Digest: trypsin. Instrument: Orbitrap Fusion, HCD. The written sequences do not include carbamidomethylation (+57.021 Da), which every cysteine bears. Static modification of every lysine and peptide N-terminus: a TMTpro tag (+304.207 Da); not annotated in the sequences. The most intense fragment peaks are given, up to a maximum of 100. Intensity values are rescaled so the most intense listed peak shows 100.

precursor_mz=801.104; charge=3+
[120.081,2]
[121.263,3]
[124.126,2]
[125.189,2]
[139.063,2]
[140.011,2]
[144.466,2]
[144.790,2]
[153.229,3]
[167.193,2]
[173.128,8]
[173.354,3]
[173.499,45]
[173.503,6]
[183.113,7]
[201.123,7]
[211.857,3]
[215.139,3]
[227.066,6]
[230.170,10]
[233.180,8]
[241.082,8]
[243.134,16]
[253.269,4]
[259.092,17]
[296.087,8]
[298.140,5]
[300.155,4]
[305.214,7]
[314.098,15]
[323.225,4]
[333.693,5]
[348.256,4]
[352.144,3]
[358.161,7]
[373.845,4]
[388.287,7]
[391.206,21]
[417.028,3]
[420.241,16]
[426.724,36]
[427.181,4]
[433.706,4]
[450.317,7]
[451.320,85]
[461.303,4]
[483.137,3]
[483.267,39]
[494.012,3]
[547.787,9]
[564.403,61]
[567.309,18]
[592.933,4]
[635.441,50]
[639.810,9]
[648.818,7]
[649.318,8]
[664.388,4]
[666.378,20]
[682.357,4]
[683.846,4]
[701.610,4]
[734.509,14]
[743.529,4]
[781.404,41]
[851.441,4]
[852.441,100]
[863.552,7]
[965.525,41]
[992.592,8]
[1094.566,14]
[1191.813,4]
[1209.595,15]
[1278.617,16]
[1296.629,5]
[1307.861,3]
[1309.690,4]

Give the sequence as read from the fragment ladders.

Given a precursor m/z of 801.104 and a charge of 3+, the neutral mass equals 2400.290 Da.

Here is the y series, read from the C-terminus and starting from water plus a proton (19.018):
y1 451.320: +432.302 = K(+304.21)
y2 564.403: +113.083 = L/I
y3 635.441: +71.038 = A
y4 734.509: +99.068 = V
y5 863.552: +129.043 = E
y6 992.592: +129.040 = E
Subtract the last y ion from the whole peptide (MH+): 1408.71 = a gap (residues unknown)

Here is the b series, read from the N-terminus and starting from a proton (1.007):
b1 420.241: +419.234 = D with the terminal +304.21
b2 567.309: +147.068 = F
b3 666.378: +99.069 = V
b4 781.404: +115.026 = D
b5 852.441: +71.037 = A
b6 965.525: +113.084 = L/I
b7 1094.566: +129.041 = E
b8 1209.595: +115.029 = D
b9 1296.629: +87.034 = S

From b 1296.629, y 992.592 and the neutral mass: 113.08 = L/I

DFVDALEDSLEEVALK matches; calculated mass 2400.292 Da. Note that the steps do not separate L from I.

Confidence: 99%
Peak identities: 120.081 [imm. F], 173.128 [int SL-CO], 183.113 [int SL-H2O], 201.123 [int SL], 215.139 [int LE-CO], 241.082 [int EE-H2O], 243.134 [int LE], 259.092 [int EE], 300.155 [int DAL], 305.214 [tag ion], 358.161 [int LED], 420.241 [b1], 451.320 [y1], 564.403 [y2], 567.309 [b2], 635.441 [y3], 666.378 [b3], 734.509 [y4], 781.404 [b4], 852.441 [b5], 863.552 [y5], 965.525 [b6], 992.592 [y6], 1094.566 [b7], 1209.595 [b8], 1278.617 [b9-H2O], 1296.629 [b9]